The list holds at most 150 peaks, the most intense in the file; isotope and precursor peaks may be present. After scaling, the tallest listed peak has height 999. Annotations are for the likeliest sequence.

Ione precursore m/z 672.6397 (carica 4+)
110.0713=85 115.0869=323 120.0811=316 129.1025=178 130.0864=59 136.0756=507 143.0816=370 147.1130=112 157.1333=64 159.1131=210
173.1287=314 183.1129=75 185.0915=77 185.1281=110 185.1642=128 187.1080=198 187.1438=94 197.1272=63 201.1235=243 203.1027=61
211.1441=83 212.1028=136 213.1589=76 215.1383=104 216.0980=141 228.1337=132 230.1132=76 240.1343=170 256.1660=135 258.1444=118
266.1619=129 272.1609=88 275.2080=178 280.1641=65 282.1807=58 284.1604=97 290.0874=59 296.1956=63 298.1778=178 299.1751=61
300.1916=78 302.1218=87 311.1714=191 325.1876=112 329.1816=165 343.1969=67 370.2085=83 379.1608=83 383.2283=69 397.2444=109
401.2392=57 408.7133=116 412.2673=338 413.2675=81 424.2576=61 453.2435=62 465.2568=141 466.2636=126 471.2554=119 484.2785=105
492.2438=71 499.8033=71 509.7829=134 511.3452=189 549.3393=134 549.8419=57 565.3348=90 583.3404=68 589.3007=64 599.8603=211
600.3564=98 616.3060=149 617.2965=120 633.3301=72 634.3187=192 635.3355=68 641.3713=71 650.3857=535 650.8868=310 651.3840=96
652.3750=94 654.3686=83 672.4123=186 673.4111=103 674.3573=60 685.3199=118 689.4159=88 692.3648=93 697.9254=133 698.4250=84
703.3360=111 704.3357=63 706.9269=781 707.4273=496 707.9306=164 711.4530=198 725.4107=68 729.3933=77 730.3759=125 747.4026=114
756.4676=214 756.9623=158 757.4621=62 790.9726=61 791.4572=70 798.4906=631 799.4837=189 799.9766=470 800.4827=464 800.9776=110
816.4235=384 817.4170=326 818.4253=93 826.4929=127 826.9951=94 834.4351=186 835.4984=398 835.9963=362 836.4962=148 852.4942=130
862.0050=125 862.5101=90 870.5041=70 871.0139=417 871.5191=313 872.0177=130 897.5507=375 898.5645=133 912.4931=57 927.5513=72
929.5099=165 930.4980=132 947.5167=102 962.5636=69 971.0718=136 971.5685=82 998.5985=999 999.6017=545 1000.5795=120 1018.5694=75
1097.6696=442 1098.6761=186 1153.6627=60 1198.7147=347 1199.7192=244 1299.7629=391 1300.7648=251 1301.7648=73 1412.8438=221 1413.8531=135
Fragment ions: 147.1130: y1 | 275.2080: y2 | 412.2673: y3 | 711.4530: y6 | 798.4906: y7 | 897.5507: y8 | 998.5985: y9 | 499.8033: y9++ | 1097.6696: y10 | 549.3393: y10++ | 1198.7147: y11 | 599.8603: y11++ | 1299.7629: y12 | 650.3857: y12++ | 1412.8438: y13 | 706.9269: y13++ | 756.4676: y14++ | 799.9766: y15++ | 835.4984: y16++ | 871.0139: y17++ | 927.5513: y18++ | 971.0718: y19++ | 143.0816: b2 | 256.1660: b3 | 370.2085: b4 | 471.2554: b5 | 634.3187: b6 | 747.4026: b7 | 834.4351: b8 | 947.5167: b9 | 129.1025: y1-H2O | 130.0864: y1-NH3 | 697.9254: y13-H2O++ | 790.9726: y15-H2O++ | 791.4572: y15-NH3++ | 826.4929: y16-H2O++ | 862.0050: y17-H2O++ | 962.5636: y19-NH3++ | 453.2435: b5-H2O | 616.3060: b6-H2O | 617.2965: b6-NH3 | 729.3933: b7-H2O | 730.3759: b7-NH3 | 816.4235: b8-H2O | 817.4170: b8-NH3 | 929.5099: b9-H2O | 930.4980: b9-NH3 | 115.0869: a2 | 157.1333: int(AL-CO) | 159.1131: int(SV-CO) | 173.1287: int(LS-CO) | 183.1129: int(LS-H2O) | 185.0915: int(TT-H2O) | 185.1281: int(AL) | 185.1642: int(VL-CO) | 187.1080: int(SV) | 187.1438: int(LT-CO) | 197.1272: int(LT-H2O) | 201.1235: int(LS) | 203.1027: int(TT) | 212.1028: int(AAS-H2O) | 213.1589: int(VL) | 215.1383: int(LT) | 216.0980: int(NT) | 228.1337: int(LN) | 230.1132: int(AAS) | 240.1343: int(ASV-H2O) | 258.1444: int(ASV) | 266.1619: int(HK) | 272.1609: int(SLA) | 282.1807: int(SVL-H2O) | 300.1916: int(SVL) | 311.1714: int(LNT-H2O) | 329.1816: int(LNT) | 343.1969: int(SLAA) | 379.1608: int(NTY) | 401.2392: int(SVLT) | 492.2438: int(LNTY) | 110.0713: imm(H) | 136.0756: imm(Y) | 413.2675: y3 iso1 | 549.8419: y10++ iso1 | 600.3564: y11++ iso1 | 650.8868: y12++ iso1 | 651.3840: y12++ iso2 | 698.4250: y13-H2O++ iso1 | 707.4273: y13++ iso1 | 707.9306: y13++ iso2 | 756.9623: y14++ iso1 | 757.4621: y14++ iso2 | 800.4827: y15++ iso1 | 800.9776: y15++ iso2 | 818.4253: b8-NH3 iso1 | 826.9951: y16-H2O++ iso1 | 835.9963: y16++ iso1 | 836.4962: y16++ iso2 | 862.5101: y17-H2O++ iso1 | 871.5191: y17++ iso1 | 872.0177: y17++ iso2 | 971.5685: y19++ iso1 | 999.6017: y9 iso1 | 1098.6761: y10 iso1 | 1199.7192: y11 iso1 | 1300.7648: y12 iso1 | 1301.7648: y12 iso2 | 1413.8531: y13 iso1
Proposed sequence: AALNTYLSLAASVLTTVTVSSIVHKK
Certainty: high
Modified residues: none
Chemical formula: C121H207N31O37
Calculated mass: 2686.5269 Da
Precursor mass error: +1.0 ppm
Protein match: Ammonium transporter Rh type C (Rhcg, Q9QXP0)
Protein positions: 250-275
Precursor neutral mass: 2686.530 Da

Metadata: Sampled organism(s): Mus musculus. Sample conditions: genotype: wild type; material: kidney; extract: integral membrane fraction (carbonate-extracted); time: adult. Protein digestion was performed with trypsin.